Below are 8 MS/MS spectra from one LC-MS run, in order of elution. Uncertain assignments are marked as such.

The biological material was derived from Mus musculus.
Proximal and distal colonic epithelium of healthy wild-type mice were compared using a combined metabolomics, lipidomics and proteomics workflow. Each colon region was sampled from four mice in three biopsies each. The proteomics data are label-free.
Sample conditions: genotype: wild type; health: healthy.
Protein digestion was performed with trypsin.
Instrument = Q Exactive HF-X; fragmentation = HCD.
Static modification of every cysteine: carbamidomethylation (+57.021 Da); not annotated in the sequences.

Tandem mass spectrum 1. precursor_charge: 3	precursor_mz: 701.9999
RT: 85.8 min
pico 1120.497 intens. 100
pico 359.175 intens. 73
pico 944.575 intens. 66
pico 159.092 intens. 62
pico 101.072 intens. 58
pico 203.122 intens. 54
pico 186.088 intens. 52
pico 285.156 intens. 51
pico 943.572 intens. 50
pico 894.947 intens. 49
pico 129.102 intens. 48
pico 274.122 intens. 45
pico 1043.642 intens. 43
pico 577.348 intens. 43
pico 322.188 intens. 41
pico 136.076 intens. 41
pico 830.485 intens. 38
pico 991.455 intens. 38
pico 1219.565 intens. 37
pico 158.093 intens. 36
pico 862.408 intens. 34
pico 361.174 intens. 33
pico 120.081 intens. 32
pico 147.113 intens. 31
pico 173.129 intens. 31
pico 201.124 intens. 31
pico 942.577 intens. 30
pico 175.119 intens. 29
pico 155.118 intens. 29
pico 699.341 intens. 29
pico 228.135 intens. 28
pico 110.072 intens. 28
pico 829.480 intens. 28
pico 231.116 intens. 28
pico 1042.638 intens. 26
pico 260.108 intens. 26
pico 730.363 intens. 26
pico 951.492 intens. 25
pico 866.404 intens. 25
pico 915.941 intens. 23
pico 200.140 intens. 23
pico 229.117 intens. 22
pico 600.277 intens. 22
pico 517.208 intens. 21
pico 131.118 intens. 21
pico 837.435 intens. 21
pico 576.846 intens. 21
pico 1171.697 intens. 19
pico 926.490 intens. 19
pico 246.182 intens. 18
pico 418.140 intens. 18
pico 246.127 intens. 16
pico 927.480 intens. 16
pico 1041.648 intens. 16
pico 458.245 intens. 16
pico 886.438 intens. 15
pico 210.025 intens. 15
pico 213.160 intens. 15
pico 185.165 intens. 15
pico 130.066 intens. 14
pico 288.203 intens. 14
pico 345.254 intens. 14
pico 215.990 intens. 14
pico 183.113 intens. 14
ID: LCVSDVFKDQGSGFCVTGK (confidence 60%)
Identified fragments: 147.11 y(1) | 866.40 y(16)++ | 915.94 y(17)++ | 274.12 b(2) | 129.10 y(1)-H2O | 246.13 a(2) | 101.07 Q immonium | 120.08 F immonium
Likely co-fragmented peptide: NAVEEYVYDFR, 2+, precursor 702.82. Ions: 175.12 y(1) | 186.09 b(2) | 285.16 b(3) | 322.19 y(2) | 600.28 y(4) | 699.34 y(5) | 862.41 y(6) | 991.46 y(7) | 1120.50 y(8) | 1219.57 y(9)

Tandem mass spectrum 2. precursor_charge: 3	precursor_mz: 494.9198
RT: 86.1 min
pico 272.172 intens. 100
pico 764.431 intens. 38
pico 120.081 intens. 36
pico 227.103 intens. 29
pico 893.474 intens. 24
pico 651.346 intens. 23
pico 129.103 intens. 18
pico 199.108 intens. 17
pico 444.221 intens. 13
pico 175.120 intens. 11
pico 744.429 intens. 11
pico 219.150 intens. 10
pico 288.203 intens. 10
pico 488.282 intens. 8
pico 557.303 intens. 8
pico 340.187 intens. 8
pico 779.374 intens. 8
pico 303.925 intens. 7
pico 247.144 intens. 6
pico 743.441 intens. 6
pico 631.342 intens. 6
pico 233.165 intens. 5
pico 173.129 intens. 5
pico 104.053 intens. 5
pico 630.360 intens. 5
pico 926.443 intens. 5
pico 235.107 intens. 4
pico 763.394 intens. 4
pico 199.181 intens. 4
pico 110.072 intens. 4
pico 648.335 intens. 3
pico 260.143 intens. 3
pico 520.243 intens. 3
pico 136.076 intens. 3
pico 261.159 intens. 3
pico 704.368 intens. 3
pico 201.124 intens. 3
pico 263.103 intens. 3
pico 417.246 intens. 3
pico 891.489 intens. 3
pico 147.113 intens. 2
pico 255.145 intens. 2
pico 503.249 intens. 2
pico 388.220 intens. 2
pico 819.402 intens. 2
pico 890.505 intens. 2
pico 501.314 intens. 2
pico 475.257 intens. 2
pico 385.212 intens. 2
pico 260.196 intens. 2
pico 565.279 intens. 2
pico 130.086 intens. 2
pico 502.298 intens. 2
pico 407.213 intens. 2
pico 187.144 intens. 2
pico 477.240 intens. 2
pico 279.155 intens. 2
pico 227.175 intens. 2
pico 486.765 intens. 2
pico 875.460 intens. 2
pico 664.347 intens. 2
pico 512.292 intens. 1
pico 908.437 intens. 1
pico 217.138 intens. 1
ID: MKFGTVDFLGDPR (confidence 99%)
Identified fragments: 175.12 y(1) | 272.17 y(2) | 444.22 y(4) | 557.30 y(5) | 279.16 y(5)++ | 704.37 y(6) | 819.40 y(7) | 260.14 b(2) | 407.21 b(3) | 565.28 b(5) | 664.35 b(6) | 779.37 b(7) | 926.44 b(8) | 255.15 y(2)-NH3 | 908.44 b(8)-H2O | 173.13 TV-CO internal | 201.12 TV internal | 233.17 FL-CO internal | 235.11 DF-CO internal | 261.16 FL internal | 263.10 DF internal | 475.26 VDFL internal | 104.05 M immonium | 120.08 F immonium

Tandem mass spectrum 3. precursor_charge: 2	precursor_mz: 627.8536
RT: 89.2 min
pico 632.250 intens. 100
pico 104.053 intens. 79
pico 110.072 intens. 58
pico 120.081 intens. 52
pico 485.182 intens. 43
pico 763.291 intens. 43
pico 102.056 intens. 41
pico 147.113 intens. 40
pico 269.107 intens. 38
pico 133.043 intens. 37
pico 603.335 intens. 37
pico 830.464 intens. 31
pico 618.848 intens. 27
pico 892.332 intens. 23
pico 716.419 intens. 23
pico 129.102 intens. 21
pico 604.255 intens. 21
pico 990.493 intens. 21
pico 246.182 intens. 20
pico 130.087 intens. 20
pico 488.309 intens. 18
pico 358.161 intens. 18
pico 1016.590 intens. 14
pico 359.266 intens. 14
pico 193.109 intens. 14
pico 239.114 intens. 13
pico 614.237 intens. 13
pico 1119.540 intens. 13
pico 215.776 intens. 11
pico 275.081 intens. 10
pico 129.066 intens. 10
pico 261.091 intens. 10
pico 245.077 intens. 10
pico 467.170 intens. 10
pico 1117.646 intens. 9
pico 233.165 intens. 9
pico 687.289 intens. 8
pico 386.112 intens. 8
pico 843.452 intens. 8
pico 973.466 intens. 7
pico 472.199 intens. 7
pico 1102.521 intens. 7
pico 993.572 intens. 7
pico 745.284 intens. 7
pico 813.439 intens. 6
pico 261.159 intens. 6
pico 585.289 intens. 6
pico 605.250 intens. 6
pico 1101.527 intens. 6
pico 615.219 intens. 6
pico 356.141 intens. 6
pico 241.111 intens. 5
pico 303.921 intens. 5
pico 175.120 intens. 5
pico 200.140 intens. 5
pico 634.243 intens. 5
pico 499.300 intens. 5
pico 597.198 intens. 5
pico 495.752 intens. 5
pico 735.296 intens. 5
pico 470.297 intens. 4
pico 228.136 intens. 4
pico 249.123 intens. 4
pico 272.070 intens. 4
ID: HTGLVQMLLSR (confidence 90%)
Identified fragments: 175.12 y(1) | 1016.59 y(9) | 1117.65 y(10) | 239.11 b(2) | 993.57 b(9) | 618.85 p-H2O++ | 104.05 M immonium | 110.07 H immonium

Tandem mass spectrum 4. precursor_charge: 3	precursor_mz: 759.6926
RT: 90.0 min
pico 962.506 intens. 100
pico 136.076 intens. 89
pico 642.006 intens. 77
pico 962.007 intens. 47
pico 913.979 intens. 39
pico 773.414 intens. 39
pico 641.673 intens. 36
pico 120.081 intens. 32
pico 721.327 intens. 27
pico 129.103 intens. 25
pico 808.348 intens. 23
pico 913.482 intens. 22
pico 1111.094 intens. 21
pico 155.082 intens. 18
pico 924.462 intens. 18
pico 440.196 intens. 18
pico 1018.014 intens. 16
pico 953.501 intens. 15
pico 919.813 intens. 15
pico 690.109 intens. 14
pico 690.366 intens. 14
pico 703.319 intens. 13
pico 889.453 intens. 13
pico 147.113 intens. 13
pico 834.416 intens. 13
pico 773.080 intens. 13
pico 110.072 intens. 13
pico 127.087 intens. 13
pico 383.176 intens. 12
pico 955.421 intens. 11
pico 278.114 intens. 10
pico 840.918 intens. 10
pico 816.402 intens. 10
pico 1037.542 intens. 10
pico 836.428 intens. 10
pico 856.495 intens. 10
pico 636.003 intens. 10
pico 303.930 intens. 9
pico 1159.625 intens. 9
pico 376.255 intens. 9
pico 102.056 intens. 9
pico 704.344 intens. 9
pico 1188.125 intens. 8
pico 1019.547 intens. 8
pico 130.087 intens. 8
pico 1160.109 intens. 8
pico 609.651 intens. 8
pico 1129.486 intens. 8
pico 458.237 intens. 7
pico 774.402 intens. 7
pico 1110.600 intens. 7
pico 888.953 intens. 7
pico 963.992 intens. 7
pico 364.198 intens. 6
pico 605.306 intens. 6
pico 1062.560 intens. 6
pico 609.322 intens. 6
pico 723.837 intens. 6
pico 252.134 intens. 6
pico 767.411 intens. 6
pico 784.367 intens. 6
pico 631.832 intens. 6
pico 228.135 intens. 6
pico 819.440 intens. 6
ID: KIVSWLEYESSFSGEEMQK (confidence 90%)
Identified fragments: 147.11 y(1) | 721.33 y(6) | 808.35 y(7) | 955.42 y(8) | 1129.49 y(10) | 856.50 b(7) | 129.10 y(1)-H2O | 130.09 y(1)-NH3 | 102.06 E immonium | 120.08 F immonium | 136.08 Y immonium
Likely co-fragmented peptide: SLGPQLYGVFPEGR, 2+, precursor 760.40. Ions: 458.24 y(4) | 605.31 y(5) | 924.46 y(8) | 1037.54 y(9) | 1062.56 b(10) | 1159.63 b(11)

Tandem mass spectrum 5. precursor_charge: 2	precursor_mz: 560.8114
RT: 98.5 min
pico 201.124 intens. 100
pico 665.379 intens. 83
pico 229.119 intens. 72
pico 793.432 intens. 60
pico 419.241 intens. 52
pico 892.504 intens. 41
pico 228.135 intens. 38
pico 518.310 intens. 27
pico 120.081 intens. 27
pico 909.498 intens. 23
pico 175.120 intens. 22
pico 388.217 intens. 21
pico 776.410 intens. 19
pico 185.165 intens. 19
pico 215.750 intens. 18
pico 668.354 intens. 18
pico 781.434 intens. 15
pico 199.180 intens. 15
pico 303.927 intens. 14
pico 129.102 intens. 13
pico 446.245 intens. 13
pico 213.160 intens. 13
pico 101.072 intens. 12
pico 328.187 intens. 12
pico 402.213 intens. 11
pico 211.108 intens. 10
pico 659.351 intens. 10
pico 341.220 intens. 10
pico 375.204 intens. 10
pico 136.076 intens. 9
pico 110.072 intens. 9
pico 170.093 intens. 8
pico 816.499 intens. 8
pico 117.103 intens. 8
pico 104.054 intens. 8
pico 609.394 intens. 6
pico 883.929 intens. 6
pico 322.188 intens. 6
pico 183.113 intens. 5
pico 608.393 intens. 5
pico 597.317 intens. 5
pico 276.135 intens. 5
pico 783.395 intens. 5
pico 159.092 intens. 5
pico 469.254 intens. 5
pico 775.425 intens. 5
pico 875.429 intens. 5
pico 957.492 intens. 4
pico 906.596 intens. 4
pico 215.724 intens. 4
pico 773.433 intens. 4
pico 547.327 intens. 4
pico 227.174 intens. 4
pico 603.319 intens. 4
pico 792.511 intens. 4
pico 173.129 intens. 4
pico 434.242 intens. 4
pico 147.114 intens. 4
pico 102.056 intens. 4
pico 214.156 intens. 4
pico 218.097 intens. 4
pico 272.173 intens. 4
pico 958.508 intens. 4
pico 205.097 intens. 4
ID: DIVQFVPFR (confidence 99%)
Identified fragments: 175.12 y(1) | 322.19 y(2) | 419.24 y(3) | 518.31 y(4) | 665.38 y(5) | 793.43 y(6) | 892.50 y(7) | 229.12 b(2) | 328.19 b(3) | 603.32 b(5) | 402.21 y(3)-NH3 | 776.41 y(6)-NH3 | 211.11 b(2)-H2O | 201.12 a(2) | 228.14 VQ internal | 276.14 QF internal | 375.20 VQF internal | 101.07 Q immonium | 120.08 F immonium
Likely co-fragmented peptide: LVQIAQFFR, 2+, precursor 561.33. Ions: 213.16 b(2) | 341.22 b(3) | 469.25 y(3) | 597.32 y(4) | 668.35 y(5) | 781.43 y(6) | 909.50 y(7)

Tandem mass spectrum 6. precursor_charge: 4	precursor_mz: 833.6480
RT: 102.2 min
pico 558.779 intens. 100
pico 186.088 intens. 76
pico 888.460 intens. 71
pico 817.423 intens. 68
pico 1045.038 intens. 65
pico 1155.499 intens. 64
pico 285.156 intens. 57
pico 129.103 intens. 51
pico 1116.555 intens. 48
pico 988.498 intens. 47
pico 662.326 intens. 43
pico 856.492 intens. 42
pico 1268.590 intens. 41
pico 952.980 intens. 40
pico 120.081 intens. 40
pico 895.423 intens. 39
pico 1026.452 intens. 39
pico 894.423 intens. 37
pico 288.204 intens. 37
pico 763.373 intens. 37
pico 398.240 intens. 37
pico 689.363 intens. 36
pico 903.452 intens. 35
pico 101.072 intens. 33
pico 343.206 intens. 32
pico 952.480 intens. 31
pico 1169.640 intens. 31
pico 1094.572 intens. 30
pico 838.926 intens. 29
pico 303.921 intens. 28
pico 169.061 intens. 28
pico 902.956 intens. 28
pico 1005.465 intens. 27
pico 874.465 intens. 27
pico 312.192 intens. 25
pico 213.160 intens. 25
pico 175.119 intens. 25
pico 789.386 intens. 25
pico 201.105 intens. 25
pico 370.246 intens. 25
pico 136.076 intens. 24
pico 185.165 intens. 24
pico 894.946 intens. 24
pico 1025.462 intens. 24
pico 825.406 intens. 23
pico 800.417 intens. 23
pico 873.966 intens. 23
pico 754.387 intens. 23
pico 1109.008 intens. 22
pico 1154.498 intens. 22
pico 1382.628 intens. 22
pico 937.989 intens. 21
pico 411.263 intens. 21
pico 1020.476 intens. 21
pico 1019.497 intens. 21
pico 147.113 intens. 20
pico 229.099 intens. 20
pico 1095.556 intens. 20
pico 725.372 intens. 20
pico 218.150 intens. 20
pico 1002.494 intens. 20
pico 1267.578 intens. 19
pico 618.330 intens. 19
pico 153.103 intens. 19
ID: GQLSDDEKFLFVDKNFMNSPMAQADWVAK (confidence 90%)
Identified fragments: 147.11 y(1) | 218.15 y(2) | 618.33 y(5) | 689.36 y(6) | 817.42 y(7) | 888.46 y(8) | 1019.50 y(9) | 1116.56 y(10) | 558.78 y(10)++ | 186.09 b(2) | 129.10 y(1)-H2O | 169.06 b(2)-NH3 | 101.07 Q immonium | 120.08 F immonium
Likely co-fragmented peptide: LGNLLEMMYQEPAR, 2+, precursor 832.91. Ions: 175.12 y(1) | 285.16 b(3) | 398.24 b(4) | 763.37 y(6) | 1025.46 y(8) | 1154.50 y(9) | 1267.58 y(10)

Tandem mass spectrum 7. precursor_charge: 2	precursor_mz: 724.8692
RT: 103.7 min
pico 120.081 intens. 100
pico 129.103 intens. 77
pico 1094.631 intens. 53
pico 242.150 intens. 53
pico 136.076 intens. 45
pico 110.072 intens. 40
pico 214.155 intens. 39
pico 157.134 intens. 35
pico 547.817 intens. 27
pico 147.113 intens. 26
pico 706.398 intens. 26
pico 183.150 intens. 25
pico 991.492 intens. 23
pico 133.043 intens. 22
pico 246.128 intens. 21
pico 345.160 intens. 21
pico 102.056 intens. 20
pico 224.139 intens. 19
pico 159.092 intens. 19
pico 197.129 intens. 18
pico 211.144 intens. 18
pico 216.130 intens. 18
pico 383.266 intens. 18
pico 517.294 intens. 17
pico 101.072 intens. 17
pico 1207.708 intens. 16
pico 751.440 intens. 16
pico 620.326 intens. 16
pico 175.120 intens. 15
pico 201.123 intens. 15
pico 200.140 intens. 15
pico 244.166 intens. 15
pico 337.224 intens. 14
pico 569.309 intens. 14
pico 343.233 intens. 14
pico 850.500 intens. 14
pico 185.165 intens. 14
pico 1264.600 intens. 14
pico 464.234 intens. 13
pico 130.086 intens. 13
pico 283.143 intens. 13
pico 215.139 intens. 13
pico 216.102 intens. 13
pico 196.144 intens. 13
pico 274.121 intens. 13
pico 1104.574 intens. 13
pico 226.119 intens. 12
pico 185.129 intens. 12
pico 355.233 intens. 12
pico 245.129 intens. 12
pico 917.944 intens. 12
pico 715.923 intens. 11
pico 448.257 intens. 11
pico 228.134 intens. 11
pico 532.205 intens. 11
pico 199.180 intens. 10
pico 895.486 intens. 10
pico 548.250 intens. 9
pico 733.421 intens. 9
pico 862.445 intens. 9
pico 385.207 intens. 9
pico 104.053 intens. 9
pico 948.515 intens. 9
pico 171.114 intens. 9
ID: AICIEEIGVWMK (confidence 99%)
Identified fragments: 147.11 y(1) | 464.23 y(3) | 620.33 y(5) | 862.45 y(7) | 991.49 y(8) | 1104.57 y(9) | 1264.60 y(10) | 185.13 b(2) | 345.16 b(3) | 129.10 y(1)-H2O | 130.09 y(1)-NH3 | 157.13 a(2) | 102.06 E immonium | 104.05 M immonium | 133.04 C(cam) immonium | 159.09 W immonium
Likely co-fragmented peptide: QILPFVYQTIVK, 2+, precursor 724.93. Ions: 242.15 b(2) | 355.23 b(3) | 751.44 y(6) | 850.50 y(7) | 1094.63 y(9) | 1207.71 y(10)

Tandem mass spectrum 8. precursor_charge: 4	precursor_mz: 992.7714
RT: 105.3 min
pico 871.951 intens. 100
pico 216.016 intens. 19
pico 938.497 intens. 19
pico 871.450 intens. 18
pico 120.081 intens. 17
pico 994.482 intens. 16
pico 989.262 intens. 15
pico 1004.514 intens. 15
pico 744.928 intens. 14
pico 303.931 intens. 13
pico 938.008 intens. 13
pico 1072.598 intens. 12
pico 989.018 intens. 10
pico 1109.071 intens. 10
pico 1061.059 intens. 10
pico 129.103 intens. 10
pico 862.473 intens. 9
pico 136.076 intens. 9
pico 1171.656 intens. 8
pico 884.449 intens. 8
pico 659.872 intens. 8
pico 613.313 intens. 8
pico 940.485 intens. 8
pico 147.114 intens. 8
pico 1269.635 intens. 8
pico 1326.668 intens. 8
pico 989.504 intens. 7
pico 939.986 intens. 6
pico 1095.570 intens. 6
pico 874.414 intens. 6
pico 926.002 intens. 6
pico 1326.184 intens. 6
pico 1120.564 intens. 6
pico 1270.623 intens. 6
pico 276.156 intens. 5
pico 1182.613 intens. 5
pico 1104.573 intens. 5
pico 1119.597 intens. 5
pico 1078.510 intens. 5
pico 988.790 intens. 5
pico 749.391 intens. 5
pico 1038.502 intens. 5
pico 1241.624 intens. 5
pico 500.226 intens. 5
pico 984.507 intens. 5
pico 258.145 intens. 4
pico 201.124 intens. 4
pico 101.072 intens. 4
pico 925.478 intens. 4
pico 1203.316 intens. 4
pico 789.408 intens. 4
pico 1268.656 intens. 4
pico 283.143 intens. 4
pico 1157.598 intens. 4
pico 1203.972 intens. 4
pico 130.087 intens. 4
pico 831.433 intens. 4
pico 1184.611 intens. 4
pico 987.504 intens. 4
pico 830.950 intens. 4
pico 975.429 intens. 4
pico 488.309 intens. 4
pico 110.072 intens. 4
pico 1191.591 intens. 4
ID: SFQHLLQTLNRPDSELQLSTGNGLFVNNDLKLVEK (confidence 90%)
Identified fragments: 147.11 y(1) | 276.16 y(2) | 488.31 y(4) | 1072.60 y(9) | 1171.66 y(10) | 659.87 y(11)++ | 744.93 y(13)++ | 500.23 b(4) | 613.31 b(5) | 1182.61 b(10) | 940.49 b(16)++ | 1004.51 b(17)++ | 1061.06 b(18)++ | 1104.57 b(19)++ | 789.41 b(21)+++ | 129.10 y(1)-H2O | 130.09 y(1)-NH3 | 258.15 y(2)-H2O | 1095.57 b(19)-H2O++ | 101.07 Q immonium | 110.07 H immonium | 120.08 F immonium